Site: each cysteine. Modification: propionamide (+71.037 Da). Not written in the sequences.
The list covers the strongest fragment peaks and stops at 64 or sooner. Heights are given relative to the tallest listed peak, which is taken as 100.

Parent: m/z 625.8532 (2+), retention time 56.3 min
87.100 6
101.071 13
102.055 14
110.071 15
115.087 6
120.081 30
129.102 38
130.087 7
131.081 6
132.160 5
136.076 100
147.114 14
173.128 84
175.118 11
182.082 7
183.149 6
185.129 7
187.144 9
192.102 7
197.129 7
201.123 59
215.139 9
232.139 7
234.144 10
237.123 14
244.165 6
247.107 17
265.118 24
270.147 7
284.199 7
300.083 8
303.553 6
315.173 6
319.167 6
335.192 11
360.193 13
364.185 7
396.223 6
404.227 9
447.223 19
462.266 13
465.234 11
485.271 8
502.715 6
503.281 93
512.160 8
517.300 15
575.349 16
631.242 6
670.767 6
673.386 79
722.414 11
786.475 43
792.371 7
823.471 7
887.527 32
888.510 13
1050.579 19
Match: SLYTLGLPATSK - almost certain, 99%
Mass error: +0.0 ppm; Backbone bonds with an ion: 8 of 11; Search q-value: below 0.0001; From protein: FAST kinase domain-containing protein 4 (TBRG4, Q3SZK4); Protein positions: 153-164; Residues the ladder does not order: S1-L2, G6-L7, P8-A9
Interpreted peaks:
87.100 6 ?
101.071 13 ?
102.055 14 ?
110.071 15 ?
115.087 6 ?
120.081 30 ?
129.102 38 y1-H2O+
130.087 7 y1-NH3+
131.081 6 ?
132.160 5 ?
136.076 100 imm Y
147.114 14 y1+
173.128 84 a2+
175.118 11 ?
182.082 7 ?
183.149 6 ?
185.129 7 ?
187.144 9 TL-CO internal
192.102 7 ?
197.129 7 TL-H2O internal
201.123 59 b2+
215.139 9 TL internal
232.139 7 ?
234.144 10 y2+
237.123 14 YT-CO internal
244.165 6 ?
247.107 17 YT-H2O internal
265.118 24 YT internal
270.147 7 PAT internal
284.199 7 LGL internal
300.083 8 ?
303.553 6 ?
315.173 6 ?
319.167 6 ?
335.192 11 y3+
360.193 13 ?
364.185 7 b3+
396.223 6 ?
404.227 9 ?
447.223 19 b4-H2O+
462.266 13 ?
465.234 11 b4+
485.271 8 y5-H2O+
502.715 6 ?
503.281 93 y5+
512.160 8 ?
517.300 15 ?
575.349 16 ?
631.242 6 ?
670.767 6 ?
673.386 79 y7+
722.414 11 ?
786.475 43 y8+
792.371 7 ?
823.471 7 ?
887.527 32 y9+
888.510 13 ?
1050.579 19 y10+

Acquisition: The biological source of the sample is Bos taurus. The peptides result from digestion with trypsin. Analysis was carried out on Q Exactive HF.